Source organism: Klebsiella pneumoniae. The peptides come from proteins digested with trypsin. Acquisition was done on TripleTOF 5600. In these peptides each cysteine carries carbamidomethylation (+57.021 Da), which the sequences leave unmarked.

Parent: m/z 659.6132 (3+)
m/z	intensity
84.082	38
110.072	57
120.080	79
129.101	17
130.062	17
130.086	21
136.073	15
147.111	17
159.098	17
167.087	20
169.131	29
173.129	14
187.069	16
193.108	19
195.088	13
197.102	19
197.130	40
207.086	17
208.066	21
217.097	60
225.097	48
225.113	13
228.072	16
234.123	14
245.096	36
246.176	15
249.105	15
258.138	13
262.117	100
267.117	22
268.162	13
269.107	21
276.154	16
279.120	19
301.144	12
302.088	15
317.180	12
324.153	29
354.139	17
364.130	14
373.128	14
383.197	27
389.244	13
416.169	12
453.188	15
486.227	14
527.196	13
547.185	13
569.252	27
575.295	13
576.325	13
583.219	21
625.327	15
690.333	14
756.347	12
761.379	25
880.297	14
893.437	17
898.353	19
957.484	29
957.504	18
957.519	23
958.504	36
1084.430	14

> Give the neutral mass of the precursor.
Using (m/z − 1.00728) × 3, the mass is 1975.818 Da.

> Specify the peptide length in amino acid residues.
15 residues.

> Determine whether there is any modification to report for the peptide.
No modifications to list.

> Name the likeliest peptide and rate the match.
1. SHEDNWEWHMYDTVK - 0.99

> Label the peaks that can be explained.
y1 (147.11); y5 (625.33); y6 (756.35); b2 (225.10); b3 (354.14); b5 (583.22); b8 (1084.43); y1-H2O (129.10); y1-NH3 (130.09); b2-H2O (207.09); a2 (197.10); Imm-H (110.07); Imm-Y (136.07)

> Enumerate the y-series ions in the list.
y1, y5 and y6.

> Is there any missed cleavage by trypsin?
Missed sites: 0.

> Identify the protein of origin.
Succinate dehydrogenase flavoprotein subunit (sdhA, A0A377XNM9), residues 60 to 74; the same sequence is also encoded elsewhere (other genes: 3).

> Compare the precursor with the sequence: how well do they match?
The theoretical m/z is 659.6126, which gives an error of +0.9 ppm.